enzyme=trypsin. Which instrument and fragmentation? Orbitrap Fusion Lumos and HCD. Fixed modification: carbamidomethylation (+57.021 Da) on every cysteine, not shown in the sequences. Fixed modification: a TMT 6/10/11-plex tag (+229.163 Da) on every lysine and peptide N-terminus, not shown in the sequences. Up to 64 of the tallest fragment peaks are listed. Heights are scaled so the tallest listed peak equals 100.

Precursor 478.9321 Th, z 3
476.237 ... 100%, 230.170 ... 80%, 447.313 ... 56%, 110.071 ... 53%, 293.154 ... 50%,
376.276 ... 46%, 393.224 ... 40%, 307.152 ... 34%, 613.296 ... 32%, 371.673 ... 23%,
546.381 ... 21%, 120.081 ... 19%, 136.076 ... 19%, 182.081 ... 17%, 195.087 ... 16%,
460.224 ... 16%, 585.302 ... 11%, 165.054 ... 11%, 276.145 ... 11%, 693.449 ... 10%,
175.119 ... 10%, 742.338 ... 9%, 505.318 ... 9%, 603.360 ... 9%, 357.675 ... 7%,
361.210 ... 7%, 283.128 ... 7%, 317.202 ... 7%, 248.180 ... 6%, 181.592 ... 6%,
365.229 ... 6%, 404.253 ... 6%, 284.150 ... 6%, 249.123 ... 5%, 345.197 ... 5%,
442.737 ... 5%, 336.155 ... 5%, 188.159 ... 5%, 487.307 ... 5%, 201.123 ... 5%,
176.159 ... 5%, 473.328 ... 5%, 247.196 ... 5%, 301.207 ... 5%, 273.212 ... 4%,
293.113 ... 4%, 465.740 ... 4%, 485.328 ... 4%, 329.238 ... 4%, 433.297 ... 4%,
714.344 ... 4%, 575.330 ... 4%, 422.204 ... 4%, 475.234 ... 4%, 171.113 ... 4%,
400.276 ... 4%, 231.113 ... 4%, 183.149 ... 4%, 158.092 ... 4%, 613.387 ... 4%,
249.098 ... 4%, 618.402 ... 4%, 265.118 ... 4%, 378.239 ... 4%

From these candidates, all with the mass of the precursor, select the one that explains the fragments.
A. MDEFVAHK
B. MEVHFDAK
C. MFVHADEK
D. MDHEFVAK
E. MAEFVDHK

D, that is, MDHEFVAK.

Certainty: 99%
What each peak is: {"476.237": "b2", "230.170": "cleaved tag", "447.313": "y2", "110.071": "immonium H", "376.276": "y1", "307.152": "b3 2+", "613.296": "b3", "371.673": "b4 2+", "546.381": "y3", "120.081": "immonium F", "585.302": "a3", "693.449": "y4", "742.338": "b4", "361.210": "b1", "714.344": "a4", "171.113": "internal VA"}